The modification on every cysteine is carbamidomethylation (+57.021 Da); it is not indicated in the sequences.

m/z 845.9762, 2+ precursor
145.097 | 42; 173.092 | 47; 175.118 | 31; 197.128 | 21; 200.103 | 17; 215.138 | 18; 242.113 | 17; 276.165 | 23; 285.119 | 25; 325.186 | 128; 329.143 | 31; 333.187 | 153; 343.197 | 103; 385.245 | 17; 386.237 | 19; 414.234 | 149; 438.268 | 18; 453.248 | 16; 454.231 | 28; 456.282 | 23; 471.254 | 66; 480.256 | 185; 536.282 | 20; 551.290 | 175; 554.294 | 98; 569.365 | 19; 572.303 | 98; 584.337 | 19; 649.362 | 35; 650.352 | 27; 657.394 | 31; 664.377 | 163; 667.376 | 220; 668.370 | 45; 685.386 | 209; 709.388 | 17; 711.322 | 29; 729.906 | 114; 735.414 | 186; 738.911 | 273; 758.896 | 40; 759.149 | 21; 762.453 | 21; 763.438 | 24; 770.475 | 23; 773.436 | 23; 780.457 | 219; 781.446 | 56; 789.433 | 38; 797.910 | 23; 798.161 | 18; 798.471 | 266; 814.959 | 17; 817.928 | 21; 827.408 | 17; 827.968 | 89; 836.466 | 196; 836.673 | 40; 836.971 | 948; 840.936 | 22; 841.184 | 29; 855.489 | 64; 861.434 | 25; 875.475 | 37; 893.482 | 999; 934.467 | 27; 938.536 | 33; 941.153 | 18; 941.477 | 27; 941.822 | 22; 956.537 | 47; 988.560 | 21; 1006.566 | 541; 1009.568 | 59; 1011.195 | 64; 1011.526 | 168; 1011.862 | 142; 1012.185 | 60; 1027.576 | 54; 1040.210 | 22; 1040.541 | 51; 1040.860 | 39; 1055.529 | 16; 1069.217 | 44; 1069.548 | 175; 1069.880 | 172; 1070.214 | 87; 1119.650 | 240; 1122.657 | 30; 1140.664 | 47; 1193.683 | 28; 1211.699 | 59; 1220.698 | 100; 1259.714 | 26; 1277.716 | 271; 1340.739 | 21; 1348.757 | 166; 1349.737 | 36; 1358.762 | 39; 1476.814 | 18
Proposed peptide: LTQAGTLLGTALAFGTR [99%]
Elemental formula: C75H127N21O23; Precursor mass error: -2.1 ppm; Measured neutral mass: 1689.938 Da; Order not shown by the fragments: none
Peaks accounted for: 175.12 = y1 | 276.17 = y2 | 333.19 = y3 | 480.26 = y4 | 551.29 = y5 | 664.38 = y6 | 735.41 = y7 | 836.47 = y8 | 893.48 = y9 | 1006.57 = y10 | 1119.65 = y11 | 1220.70 = y12 | 1277.72 = y13 | 1348.76 = y14 | 1476.81 = y15 | 738.91 = y15^2 | 789.43 = y16^2 | 215.14 = b2 | 343.20 = b3 | 414.23 = b4 | 471.25 = b5 | 572.30 = b6 | 685.39 = b7 | 798.47 = b8 | 855.49 = b9 | 956.54 = b10 | 1027.58 = b11 | 1140.66 = b12 | 1211.70 = b13 | 1358.76 = b14 | 875.48 = y9-18 | 988.56 = y10-18 | 1259.71 = y13-18 | 729.91 = y15-18^2 | 197.13 = b2-18 | 325.19 = b3-18 | 453.25 = b5-18 | 454.23 = b5-17 | 554.29 = b6-18 | 667.38 = b7-18 | 780.46 = b8-18 | 781.45 = b8-17 | 938.54 = b10-18 | 1009.57 = b11-18 | 1122.66 = b12-18 | 1193.68 = b13-18 | 386.24 = a4 | 657.39 = a7 | 770.48 = a8 | 836.97 = precursor-18^2 | 145.10 = int TA-28 | 173.09 = int TA | 200.10 = int QA | 385.25 = int GTLL

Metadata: Sample conditions: run type: standard. Fragmentation method: HCD. Material: synthetic peptides.